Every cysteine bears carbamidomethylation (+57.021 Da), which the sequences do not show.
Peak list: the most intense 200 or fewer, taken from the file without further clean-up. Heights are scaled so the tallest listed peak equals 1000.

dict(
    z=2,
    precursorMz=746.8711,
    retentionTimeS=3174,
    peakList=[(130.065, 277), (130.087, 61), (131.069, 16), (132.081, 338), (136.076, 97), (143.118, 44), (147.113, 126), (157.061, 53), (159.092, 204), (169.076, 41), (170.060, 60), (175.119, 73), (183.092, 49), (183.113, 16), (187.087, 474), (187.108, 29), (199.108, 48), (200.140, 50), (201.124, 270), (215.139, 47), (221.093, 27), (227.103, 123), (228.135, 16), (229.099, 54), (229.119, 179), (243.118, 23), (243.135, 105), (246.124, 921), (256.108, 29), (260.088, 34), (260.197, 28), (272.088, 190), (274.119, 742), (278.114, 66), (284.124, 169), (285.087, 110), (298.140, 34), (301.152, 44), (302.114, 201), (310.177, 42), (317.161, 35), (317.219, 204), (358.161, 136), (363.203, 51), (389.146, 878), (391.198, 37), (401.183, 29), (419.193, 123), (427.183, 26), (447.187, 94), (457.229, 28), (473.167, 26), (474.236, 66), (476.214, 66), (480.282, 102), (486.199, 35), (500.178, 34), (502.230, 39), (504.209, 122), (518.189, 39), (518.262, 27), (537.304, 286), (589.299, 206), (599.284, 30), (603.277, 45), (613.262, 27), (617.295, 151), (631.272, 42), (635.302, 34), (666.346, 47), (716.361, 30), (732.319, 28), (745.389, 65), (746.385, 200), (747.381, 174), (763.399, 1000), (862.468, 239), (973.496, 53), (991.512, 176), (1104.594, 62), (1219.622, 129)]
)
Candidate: SWDIEVPEGYGIK (high)
Mods: none
Chemical formula: C69H101N15O22
Theoretical neutral mass: 1491.7246 Da
Mass error: +2.1 ppm
Intensity explained: 69%
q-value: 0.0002
Source protein: Complement C1s subcomponent (C1S, A0A9L0SXE9)
Residues: 60-72
Precursor neutral mass: 1491.728 Da
Peak labels: [(130.087, "y1-NH3"), (136.076, "Y immonium"), (147.113, "y1"), (159.092, "W immonium"), (199.108, "int(PE-CO)"), (201.124, "int(DI-CO)"), (215.139, "int(IE-CO)"), (221.093, "int(GY)"), (227.103, "int(PE)"), (229.119, "int(DI)"), (243.135, "int(IE)"), (246.124, "a2"), (256.108, "b2-H2O"), (260.197, "y2"), (274.119, "b2"), (278.114, "int(GYG)"), (284.124, "int(PEG)"), (302.114, "int(WD)"), (317.219, "y3"), (358.161, "int(DIE)"), (389.146, "b3"), (391.198, "int(GYGI)"), (447.187, "int(PEGY)"), (457.229, "int(DIEV)"), (474.236, "a4"), (480.282, "y4"), (502.230, "b4"), (504.209, "int(PEGYG)"), (537.304, "y5"), (603.277, "a5"), (613.262, "b5-H2O"), (617.295, "int(PEGYGI)"), (631.272, "b5"), (666.346, "y6"), (763.399, "y7"), (862.468, "y8"), (973.496, "y9-H2O"), (991.512, "y9"), (1104.594, "y10"), (1219.622, "y11")]

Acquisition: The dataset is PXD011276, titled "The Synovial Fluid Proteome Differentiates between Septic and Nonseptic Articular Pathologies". Source species: Equus caballus. Recorded for this sample: material: synovial fluid; health: osteoarthritis; extract: ProteoMiner low-abundance protein enrichment, on-bead tryptic digest. Digestion: trypsin. Analysis was carried out on Q Exactive.